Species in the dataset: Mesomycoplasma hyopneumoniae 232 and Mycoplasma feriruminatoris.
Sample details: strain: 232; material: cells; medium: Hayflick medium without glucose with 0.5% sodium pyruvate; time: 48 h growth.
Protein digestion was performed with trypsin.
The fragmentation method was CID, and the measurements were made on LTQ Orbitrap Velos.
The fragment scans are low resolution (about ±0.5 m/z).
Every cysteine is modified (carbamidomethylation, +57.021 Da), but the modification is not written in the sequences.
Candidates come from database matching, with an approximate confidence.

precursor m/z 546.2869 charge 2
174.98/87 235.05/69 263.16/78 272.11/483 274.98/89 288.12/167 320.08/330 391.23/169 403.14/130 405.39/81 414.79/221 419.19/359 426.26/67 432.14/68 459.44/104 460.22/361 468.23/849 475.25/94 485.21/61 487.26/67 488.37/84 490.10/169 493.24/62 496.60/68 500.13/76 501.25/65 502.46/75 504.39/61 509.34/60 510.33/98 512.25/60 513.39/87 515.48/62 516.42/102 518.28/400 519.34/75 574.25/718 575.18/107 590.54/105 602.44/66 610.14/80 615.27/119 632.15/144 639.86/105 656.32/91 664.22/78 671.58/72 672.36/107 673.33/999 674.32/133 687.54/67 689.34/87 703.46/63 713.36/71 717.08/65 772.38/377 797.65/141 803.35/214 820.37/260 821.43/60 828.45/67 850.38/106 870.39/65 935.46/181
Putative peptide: GVYVVNGMPR (99%)
Modified residues: none
Precursor error: -0.1 ppm
Species: Mesomycoplasma hyopneumoniae
Observed mass: 1090.559 Da
Stretches of unproven order: G1-V2
Annotation: 174.98 (y1) | 272.11 (y2) | 288.12 (y5++) | 320.08 (b3) | 391.23 (a4) | 403.14 (y3) | 419.19 (b4) | 460.22 (y4) | 468.23 (y8++) | 518.28 (b5) | 519.34 (b5 iso1) | 574.25 (y5) | 575.18 (y5 iso1) | 615.27 (b6-NH3) | 656.32 (y6-NH3) | 672.36 (b7-NH3) | 673.33 (y6) | 674.32 (y6 iso1) | 689.34 (b7) | 772.38 (y7) | 803.35 (b8-NH3) | 820.37 (b8) | 821.43 (b8 iso1) | 935.46 (y8)